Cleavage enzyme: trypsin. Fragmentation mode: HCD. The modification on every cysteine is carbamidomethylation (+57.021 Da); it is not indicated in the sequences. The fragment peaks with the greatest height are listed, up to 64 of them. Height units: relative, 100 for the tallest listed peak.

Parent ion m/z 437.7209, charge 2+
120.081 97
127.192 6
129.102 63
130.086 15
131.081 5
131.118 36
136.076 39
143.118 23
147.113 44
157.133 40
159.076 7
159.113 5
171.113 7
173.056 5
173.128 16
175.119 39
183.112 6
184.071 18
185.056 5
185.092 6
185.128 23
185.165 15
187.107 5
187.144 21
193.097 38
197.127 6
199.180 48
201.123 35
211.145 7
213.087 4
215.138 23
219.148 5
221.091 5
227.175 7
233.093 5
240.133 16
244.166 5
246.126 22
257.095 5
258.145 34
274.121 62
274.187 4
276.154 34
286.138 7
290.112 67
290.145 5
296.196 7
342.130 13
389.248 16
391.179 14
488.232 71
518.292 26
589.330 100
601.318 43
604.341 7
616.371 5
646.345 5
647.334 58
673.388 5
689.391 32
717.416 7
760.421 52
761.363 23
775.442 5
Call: LCLPDEK
Reliability: 50%
Other candidates: LCIPDEK (50%)
Measured neutral mass: 873.427 Da
Peak annotations (first sequence): 147.113 (y1), 276.154 (y2), 391.179 (y3), 488.232 (y4), 601.318 (y5), 761.363 (y6), 274.121 (b2), 129.102 (y1-H2O), 130.086 (y1-NH3), 258.145 (y2-H2O), 246.126 (a2), 342.130 (PDE internal)